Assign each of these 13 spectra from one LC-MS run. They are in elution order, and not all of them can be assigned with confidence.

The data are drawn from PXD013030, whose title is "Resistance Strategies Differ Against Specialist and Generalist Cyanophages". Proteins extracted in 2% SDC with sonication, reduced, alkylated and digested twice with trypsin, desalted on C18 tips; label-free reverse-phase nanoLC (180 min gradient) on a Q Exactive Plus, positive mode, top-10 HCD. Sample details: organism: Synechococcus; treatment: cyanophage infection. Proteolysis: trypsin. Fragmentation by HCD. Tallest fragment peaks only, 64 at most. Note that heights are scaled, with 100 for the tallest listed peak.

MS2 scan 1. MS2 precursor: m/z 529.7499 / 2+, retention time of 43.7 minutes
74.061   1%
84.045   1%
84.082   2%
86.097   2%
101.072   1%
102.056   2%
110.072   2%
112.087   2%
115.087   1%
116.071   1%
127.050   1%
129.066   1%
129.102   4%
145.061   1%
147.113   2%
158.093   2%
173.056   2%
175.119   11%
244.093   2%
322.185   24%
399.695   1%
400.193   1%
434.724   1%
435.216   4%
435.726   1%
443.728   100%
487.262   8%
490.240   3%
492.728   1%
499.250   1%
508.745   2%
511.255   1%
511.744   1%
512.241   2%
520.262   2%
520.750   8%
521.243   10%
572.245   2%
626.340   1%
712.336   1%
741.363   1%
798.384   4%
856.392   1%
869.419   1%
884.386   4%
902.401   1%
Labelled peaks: 175.119 y1, 487.262 y5, 322.185 y6 2+, 443.728 y9 2+, 173.056 b2, 244.093 b3, 572.245 b6, 884.386 b10, 158.093 y1-NH3, 626.340 y6-NH3, 741.363 y7-NH3, 798.384 y8-NH3, 399.695 y8-NH3 2+, 869.419 y9-NH3, 434.724 y9-H2O 2+, 435.216 y9-NH3 2+, 492.728 y10-NH3 2+, 145.061 a2, 856.392 a10, 520.750 prec-H2O 2+, 521.243 prec-NH3 2+, 101.072 int AG-CO, 129.066 int AG, 400.193 int AGDR, 112.087 imm(R-NH3)
Ranking:
1) GDAGDRPSGAR, probable
Elemental formula: C40H67N17O17

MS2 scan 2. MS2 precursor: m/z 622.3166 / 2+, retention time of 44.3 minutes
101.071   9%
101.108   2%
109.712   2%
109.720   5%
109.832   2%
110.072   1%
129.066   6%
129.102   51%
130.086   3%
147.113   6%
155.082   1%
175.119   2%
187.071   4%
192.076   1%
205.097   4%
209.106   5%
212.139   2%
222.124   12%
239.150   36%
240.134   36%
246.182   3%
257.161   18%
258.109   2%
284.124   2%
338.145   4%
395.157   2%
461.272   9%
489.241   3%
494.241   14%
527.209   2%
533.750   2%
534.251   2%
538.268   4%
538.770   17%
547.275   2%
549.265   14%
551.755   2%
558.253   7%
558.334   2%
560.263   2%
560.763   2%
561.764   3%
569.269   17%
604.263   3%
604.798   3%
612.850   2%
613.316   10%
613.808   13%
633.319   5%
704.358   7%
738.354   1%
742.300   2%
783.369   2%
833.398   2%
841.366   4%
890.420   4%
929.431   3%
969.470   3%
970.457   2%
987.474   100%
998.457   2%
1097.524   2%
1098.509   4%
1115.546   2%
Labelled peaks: 147.113 y1, 246.182 y2, 461.272 y4, 633.319 y6, 704.358 y7, 833.398 y8, 890.420 y9, 987.474 y10, 494.241 y10 2+, 257.161 b2, 783.369 b8, 998.457 b10, 1097.524 b11, 549.265 b11 2+, 129.102 y1-H2O, 130.086 y1-NH3, 969.470 y10-H2O, 970.457 y10-NH3, 1098.509 y11-NH3, 239.150 b2-H2O, 240.134 b2-NH3, 101.108 a1, 613.316 prec-H2O 2+, 613.808 prec-NH3 2+, 129.066 int AG, 155.082 int PG, 187.071 int GE, 258.109 int GEA, 284.124 int PGE, 527.209 int PGEAGD, 101.071 imm(Q)
Ranking:
1) KQPGEAGDSQVK, confident
Elemental formula: C51H86N16O20

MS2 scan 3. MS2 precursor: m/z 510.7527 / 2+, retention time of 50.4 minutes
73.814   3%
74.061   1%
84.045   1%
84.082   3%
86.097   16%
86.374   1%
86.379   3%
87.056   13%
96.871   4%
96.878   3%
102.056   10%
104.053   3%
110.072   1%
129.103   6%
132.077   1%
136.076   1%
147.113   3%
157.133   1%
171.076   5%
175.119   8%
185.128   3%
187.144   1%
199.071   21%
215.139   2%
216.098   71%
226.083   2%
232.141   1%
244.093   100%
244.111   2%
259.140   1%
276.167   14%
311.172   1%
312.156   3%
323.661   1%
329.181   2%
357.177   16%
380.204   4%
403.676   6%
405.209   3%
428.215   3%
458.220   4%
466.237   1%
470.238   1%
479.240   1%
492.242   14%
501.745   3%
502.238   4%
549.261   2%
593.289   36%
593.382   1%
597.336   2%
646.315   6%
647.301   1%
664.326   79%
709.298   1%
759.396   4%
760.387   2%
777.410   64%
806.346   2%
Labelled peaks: 175.119 y1, 276.167 y2, 405.209 y3, 492.242 y4, 593.289 y5, 664.326 y6, 777.410 y7, 244.093 b2, 357.177 b3, 428.215 b4, 259.140 y2-NH3, 646.315 y6-H2O, 647.301 y6-NH3, 323.661 y6-H2O 2+, 759.396 y7-H2O, 760.387 y7-NH3, 380.204 y7-H2O 2+, 226.083 b2-H2O, 87.056 a1, 216.098 a2, 329.181 a3, 501.745 prec-H2O 2+, 502.238 prec-NH3 2+, 157.133 int IA-CO, 185.128 int IA, 74.061 imm(T), 84.045 imm(E-H2O), 86.097 imm(L/I), 102.056 imm(E)
Ranking:
1) (+57.02)-GEIATSETR, possible
2) GE(+57.02)IATSETR, unlikely
The fragments leave the site open.

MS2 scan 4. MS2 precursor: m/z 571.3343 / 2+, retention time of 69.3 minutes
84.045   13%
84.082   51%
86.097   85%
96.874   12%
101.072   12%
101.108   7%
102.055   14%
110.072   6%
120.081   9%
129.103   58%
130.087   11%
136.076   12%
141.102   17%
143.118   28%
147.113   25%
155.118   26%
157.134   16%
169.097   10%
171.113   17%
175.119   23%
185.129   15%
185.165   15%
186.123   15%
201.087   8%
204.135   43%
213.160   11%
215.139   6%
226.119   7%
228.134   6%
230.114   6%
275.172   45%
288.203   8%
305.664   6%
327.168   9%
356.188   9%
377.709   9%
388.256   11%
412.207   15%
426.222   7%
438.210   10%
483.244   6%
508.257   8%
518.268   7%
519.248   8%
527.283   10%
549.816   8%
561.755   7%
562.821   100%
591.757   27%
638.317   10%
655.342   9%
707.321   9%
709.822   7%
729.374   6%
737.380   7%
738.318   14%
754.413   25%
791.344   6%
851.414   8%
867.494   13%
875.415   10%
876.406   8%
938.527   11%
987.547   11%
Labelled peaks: 147.113 y1, 204.135 y2, 275.172 y3, 388.256 y4, 987.547 y10, 155.118 b1, 327.168 b3, 527.283 b5, 655.342 b6, 754.413 b7, 377.709 b7 2+, 867.494 b8, 938.527 b9, 129.103 y1-H2O, 130.087 y1-NH3, 186.123 y2-H2O, 638.317 b6-NH3, 737.380 b7-NH3, 562.821 prec-NH3 2+, 157.134 int IA-CO, 185.129 int IA, 185.165 int VI-CO, 213.160 int VI, 228.134 int VQ, 84.045 imm(Q-NH3), 84.082 imm(K-NH3), 86.097 imm(L/I), 101.072 imm(Q), 101.108 imm(K)
Ranking:
1) (+26.02)-KGDTVQVIAGK, probable

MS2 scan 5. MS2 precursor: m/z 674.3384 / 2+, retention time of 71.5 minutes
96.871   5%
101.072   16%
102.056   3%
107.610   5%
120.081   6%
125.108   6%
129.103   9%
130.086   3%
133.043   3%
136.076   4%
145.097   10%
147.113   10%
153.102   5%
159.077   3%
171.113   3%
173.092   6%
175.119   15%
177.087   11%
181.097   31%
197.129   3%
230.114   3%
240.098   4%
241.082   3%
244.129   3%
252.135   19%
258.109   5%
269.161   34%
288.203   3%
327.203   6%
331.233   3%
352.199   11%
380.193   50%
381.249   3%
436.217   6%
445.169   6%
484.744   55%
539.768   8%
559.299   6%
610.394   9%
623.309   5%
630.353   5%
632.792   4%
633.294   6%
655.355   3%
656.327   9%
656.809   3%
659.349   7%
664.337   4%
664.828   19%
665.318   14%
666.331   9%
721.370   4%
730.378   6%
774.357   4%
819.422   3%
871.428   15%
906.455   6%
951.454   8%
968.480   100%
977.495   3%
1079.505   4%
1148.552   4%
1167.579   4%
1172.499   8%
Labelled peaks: -
Ranking: not identified

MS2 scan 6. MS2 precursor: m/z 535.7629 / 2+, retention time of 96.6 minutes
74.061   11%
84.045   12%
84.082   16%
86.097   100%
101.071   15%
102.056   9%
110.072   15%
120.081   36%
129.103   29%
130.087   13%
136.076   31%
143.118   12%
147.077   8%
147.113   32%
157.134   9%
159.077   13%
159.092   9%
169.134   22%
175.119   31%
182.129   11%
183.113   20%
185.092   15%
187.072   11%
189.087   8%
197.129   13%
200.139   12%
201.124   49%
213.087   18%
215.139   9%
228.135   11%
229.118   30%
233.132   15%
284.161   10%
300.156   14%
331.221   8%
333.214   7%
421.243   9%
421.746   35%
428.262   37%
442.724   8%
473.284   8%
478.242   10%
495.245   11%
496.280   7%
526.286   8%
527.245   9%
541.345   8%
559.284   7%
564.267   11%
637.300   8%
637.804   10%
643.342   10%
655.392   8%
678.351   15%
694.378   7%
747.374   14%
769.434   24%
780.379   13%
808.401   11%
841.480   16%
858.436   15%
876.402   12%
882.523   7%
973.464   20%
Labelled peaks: 147.113 y1, 333.214 y3, 496.280 y4, 643.342 y5, 858.436 y7, 973.464 y8, 213.087 b2, 129.103 y1-H2O, 130.087 y1-NH3, 185.092 a2, 527.245 prec-NH3 2+, 74.061 imm(T), 84.082 imm(K-NH3), 120.081 imm(F), 136.076 imm(Y)
Ranking:
1) PDNTFYSVK, probable
Elemental formula: C49H71N11O16

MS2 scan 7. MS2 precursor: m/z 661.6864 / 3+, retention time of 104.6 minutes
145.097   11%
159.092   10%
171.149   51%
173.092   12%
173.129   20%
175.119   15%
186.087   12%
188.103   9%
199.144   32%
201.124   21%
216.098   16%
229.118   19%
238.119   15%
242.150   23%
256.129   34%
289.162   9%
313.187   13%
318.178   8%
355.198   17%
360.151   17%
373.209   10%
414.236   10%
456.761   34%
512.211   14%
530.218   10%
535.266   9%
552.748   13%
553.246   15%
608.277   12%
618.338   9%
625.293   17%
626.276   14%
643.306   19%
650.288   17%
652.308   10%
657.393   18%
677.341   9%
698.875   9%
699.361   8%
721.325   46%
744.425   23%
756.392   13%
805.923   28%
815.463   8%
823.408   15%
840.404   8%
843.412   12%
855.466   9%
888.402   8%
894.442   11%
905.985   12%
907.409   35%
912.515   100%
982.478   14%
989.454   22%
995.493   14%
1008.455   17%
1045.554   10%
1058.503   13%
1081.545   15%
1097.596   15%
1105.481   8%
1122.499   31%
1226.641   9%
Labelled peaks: 657.393 y5, 744.425 y6, 815.463 y7, 912.515 y8, 456.761 y8 2+, 1097.596 y10, 1226.641 y11, 698.875 y13 2+, 756.392 y14 2+, 805.923 y15 2+, 855.466 y16 2+, 905.985 y17 2+, 173.092 b2, 373.209 b4, 256.129 b3-H2O, 355.198 b4-H2O, 145.097 a2, 414.236 int EK(+57.02)V
Ranking:
1) ATTVVDGLEGQPASPEK(+57.02)VK, possible
2) ATTVVDGLEGQPASPE(+57.02)KVK, unlikely
3) ATTVVDGLEGQPASPEKVK(+57.02), unlikely
The fragments leave the site open.

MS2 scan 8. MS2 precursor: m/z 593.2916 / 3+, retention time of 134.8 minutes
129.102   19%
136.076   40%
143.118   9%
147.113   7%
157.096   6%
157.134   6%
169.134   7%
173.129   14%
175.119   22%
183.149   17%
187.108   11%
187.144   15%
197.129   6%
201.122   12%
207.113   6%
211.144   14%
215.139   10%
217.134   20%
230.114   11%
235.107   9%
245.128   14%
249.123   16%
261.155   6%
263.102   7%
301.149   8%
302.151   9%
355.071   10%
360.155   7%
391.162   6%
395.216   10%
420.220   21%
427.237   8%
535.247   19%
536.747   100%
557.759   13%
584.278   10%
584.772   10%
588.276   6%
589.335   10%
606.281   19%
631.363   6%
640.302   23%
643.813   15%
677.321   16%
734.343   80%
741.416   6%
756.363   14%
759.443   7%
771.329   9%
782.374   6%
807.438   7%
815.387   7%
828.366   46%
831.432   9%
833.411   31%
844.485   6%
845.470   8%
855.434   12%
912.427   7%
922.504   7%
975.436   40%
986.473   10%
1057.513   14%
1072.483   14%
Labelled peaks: 147.113 y1, 261.155 y3, 756.363 y7, 855.434 y8, 986.473 y9, 1057.513 y10, 643.813 y12 2+, 129.102 y1-H2O, 187.108 y2-NH3, 584.278 y11-H2O 2+, 584.772 y11-NH3 2+, 360.155 b3-H2O, 249.123 a2
Ranking:
1) EFTITQAMVEQHTGGK with an M+1 precursor, probable
Elemental formula: C76H121N21O26S

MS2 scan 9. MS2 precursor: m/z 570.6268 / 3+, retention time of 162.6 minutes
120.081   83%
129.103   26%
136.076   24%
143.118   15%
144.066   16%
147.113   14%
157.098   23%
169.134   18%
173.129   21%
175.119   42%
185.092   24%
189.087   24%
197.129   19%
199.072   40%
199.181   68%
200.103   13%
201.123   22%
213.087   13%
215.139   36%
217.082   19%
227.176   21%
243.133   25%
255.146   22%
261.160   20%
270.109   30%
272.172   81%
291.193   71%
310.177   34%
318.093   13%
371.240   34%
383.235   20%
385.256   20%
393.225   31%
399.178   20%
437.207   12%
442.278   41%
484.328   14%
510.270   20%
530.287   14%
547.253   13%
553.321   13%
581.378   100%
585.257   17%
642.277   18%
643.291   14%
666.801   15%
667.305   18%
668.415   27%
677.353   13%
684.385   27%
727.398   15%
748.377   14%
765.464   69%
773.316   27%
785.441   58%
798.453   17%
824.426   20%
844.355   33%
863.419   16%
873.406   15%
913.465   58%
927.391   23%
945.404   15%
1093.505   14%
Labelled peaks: 175.119 y1, 272.172 y2, 385.256 y3, 484.328 y4, 581.378 y5, 291.193 y5 2+, 668.415 y6, 765.464 y7, 383.235 y7 2+, 399.178 b3, 585.257 b4, 642.277 b5, 773.316 b6, 844.355 b7, 945.404 b8, 255.146 y2-NH3, 927.391 b8-H2O, 120.081 imm(F)
Ranking:
1) GFH(+57.02)WGMATPSPVLPR, unlikely
2) (+57.02)-GFHWGMATPSPVLPR, unlikely
The fragments leave the site open.

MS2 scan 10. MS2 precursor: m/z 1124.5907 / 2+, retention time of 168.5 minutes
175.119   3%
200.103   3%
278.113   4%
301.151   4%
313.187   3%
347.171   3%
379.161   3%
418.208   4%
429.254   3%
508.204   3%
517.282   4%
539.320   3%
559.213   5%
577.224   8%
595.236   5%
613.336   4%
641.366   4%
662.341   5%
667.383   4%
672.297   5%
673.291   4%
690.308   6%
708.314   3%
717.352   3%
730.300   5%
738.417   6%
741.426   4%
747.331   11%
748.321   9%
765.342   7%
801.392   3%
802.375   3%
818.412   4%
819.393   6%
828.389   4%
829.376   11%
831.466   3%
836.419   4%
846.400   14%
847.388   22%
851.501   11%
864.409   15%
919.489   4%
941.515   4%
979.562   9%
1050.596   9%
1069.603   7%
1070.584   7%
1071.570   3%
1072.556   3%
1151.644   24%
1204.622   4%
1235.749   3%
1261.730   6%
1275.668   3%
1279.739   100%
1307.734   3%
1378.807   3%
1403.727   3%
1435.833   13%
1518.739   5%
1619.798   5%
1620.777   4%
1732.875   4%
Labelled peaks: 662.341 y7, 919.489 y10, 1204.622 y13, 1275.668 y14, 1403.727 y16, 200.103 b2, 347.171 b3, 418.208 b4, 517.282 b5, 1071.570 y12-H2O, 1072.556 y12-NH3, 801.392 y18-NH3 2+, 613.336 b6-NH3
Ranking:
1) AQFAVLTNGAAN(+0.98)AVTGVSLGGSNK, likely

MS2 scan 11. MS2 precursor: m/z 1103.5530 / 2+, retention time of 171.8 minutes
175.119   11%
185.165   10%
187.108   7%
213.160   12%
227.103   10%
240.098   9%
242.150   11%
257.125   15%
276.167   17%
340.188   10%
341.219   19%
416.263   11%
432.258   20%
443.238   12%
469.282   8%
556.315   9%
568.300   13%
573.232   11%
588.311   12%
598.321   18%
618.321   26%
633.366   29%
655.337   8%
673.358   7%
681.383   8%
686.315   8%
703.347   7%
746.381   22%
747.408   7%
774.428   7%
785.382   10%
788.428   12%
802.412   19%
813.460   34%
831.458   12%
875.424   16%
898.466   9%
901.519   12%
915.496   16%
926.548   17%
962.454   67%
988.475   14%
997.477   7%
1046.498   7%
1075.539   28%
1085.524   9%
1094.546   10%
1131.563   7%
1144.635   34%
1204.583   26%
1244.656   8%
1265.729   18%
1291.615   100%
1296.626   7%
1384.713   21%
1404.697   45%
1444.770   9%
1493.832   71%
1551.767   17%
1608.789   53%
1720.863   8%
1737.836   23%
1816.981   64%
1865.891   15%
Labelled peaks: 276.167 y2, 432.258 y4, 618.321 y6, 746.381 y7, 875.424 y8, 962.454 y9, 1075.539 y10, 1204.583 y11, 1291.615 y12, 1404.697 y13, 1551.767 y14, 1608.789 y15, 1737.836 y16, 1865.891 y17, 997.477 y18 2+, 213.160 b2, 341.219 b3, 469.282 b4, 598.321 b5, 655.337 b6, 802.412 b7, 915.496 b8, 1131.563 b10, 1244.656 b11, 988.475 y18-H2O 2+, 785.382 b7-NH3, 898.466 b8-NH3, 185.165 a2, 1094.546 prec-H2O 2+, 242.150 int LQ, 257.125 int QQ
Ranking:
1) VLQQEGFISEISEQGEGVRT, confident
Elemental formula: C94H152N26O35

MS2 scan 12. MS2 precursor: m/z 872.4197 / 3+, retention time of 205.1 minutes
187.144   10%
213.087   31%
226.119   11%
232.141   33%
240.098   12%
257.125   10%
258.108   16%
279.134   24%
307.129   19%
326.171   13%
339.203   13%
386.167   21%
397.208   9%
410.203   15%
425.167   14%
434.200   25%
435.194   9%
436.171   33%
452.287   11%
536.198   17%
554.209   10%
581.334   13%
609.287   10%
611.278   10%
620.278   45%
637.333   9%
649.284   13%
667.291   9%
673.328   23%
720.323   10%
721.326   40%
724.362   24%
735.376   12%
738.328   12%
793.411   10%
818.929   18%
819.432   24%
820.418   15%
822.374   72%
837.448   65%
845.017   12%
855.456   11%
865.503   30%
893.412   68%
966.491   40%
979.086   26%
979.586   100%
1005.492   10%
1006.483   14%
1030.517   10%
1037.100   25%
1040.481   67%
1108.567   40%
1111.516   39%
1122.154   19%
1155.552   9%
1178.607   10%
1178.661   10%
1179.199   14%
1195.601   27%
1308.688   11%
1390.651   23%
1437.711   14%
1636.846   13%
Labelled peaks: 232.141 y2, 434.200 y4, 620.278 y5, 721.326 y6, 822.374 y7, 893.412 y8, 1040.481 y9, 1111.516 y10, 258.108 b3, 386.167 b4, 611.278 b6, 724.362 b7, 837.448 b8, 966.491 b9, 1390.651 b13, 240.098 b3-H2O, 819.432 b8-H2O, 820.418 b8-NH3, 213.087 int PD, 226.119 int QP, 326.171 int PDL, 339.203 int PQL, 397.208 int PDLA, 425.167 int PDPD, 452.287 int PQLI, 581.334 int PQLIE, 609.287 int PDPDLA
Ranking:
1) AGEQPQLIEPDPDLAFATTWSDGR with an M+1 precursor, confident
Elemental formula: C115H172N30O40

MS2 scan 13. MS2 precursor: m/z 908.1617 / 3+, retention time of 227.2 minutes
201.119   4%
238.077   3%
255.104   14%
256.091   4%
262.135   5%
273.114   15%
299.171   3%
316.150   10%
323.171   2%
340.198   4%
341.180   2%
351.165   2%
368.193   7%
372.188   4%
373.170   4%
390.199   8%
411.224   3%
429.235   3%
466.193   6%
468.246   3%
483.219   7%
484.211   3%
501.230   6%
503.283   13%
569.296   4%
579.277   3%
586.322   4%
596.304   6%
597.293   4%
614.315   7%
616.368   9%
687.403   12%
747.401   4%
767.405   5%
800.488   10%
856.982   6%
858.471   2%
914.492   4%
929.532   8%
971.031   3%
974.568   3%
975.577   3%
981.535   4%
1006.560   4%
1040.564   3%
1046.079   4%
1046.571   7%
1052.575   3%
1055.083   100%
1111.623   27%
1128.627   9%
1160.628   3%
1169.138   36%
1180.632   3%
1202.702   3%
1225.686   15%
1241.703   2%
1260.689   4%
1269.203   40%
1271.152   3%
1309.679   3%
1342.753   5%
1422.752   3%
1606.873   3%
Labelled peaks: 390.199 y3, 503.283 y4, 616.368 y5, 687.403 y6, 800.488 y7, 929.532 y8, 1128.627 y10, 1241.703 y11, 1342.753 y12, 856.982 y15 2+, 914.492 y16 2+, 971.031 y17 2+, 1006.560 y18 2+, 1055.083 y19 2+, 1111.623 y20 2+, 1169.138 y21 2+, 1225.686 y22 2+, 1269.203 y23 2+, 501.230 b5, 614.315 b6, 372.188 y3-H2O, 373.170 y3-NH3, 1040.564 y9-NH3, 1046.079 y19-H2O 2+, 1046.571 y19-NH3 2+, 1160.628 y21-NH3 2+, 1260.689 y23-NH3 2+, 256.091 b3-NH3, 368.193 b4-H2O, 483.219 b5-H2O, 596.304 b6-H2O, 597.293 b6-NH3, 586.322 a6, 316.150 int SLD, 429.235 int SLDL
Ranking:
1) GQSLDLPALDRVDTLAQELALLQDK, confident
Elemental formula: C118H200N32O41